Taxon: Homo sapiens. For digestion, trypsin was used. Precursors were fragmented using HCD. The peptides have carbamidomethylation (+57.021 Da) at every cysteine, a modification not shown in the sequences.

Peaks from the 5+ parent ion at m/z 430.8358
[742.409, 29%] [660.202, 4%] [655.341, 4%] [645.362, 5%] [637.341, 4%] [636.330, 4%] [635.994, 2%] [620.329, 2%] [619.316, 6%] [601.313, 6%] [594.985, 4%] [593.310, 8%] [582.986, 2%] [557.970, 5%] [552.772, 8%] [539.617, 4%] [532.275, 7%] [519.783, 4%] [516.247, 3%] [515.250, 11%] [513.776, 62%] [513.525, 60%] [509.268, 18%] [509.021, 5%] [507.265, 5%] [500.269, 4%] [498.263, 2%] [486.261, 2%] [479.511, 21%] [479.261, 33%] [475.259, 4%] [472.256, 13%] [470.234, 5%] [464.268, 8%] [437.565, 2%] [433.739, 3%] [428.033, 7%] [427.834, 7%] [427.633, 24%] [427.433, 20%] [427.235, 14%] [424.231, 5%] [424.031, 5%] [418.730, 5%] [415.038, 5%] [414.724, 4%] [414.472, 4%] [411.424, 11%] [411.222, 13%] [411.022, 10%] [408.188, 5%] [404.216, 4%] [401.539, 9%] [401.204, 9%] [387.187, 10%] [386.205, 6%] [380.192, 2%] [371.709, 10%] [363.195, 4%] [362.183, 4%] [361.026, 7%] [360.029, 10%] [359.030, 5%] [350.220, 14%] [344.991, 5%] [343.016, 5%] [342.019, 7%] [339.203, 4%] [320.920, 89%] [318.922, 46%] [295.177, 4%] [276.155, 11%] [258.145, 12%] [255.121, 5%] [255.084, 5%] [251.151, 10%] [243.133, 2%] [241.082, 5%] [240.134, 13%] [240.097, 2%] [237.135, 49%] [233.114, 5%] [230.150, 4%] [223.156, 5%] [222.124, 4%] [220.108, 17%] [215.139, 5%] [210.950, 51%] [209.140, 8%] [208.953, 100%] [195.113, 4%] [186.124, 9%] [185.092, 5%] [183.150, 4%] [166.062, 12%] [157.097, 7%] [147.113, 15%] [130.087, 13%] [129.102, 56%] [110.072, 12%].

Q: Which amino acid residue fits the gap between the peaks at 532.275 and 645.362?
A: That is a gap of 113.087, so it matches leucine or isoleucine (L/I) (residue mass 113.084).

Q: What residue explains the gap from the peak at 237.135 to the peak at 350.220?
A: The spacing comes out at 113.085. That corresponds to leucine or isoleucine (L/I), residue mass 113.084.

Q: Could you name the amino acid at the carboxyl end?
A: Lysine, written K.

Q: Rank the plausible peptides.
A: VHLEKETKEEGKPLQQEK (confidence 0.99)

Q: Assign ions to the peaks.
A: 129.102 y(1)-H2O+ | 237.135 b(2)+ | 479.261 b(4)+ | 742.409 y(6)+ | 427.633 precursor-NH3^5 isotope | 427.433 precursor-NH3^5 | 147.113 y(1)+ | 427.235 precursor-H2O^5 | 350.220 b(3)+ | 411.222 y(17)^5 isotope | 130.087 y(1)-NH3+ | 472.256 y(12)+++ | 240.134 b(4)++ | 258.145 y(2)-H2O+ | 110.072 imm. H | 276.155 y(2)+ | 411.424 y(17)^5 2nd isotope | 515.250 y(4)-NH3+ | 387.187 y(3)-NH3+ | 411.022 y(17)^5 | 371.709 y(6)++ | 209.140 a(2)+ | 593.310 y(10)++ | 464.268 y(8)++ | 427.834 precursor-NH3^5 2nd isotope | 532.275 y(4)+ | 428.033 precursor-NH3^5 3rd isotope | 386.205 y(3)-H2O+ | 557.970 y(14)+++ | 645.362 y(5)+ | 362.183 int. HLE-H2O | 404.216 y(3)+ | 339.203 int. PLQ | 500.269 int. LEKE | 519.783 y(9)-H2O++ | 363.195 y(6)-NH3++ | 295.177 b(5)-H2O++ | 380.192 int. HLE | 582.986 b(15)+++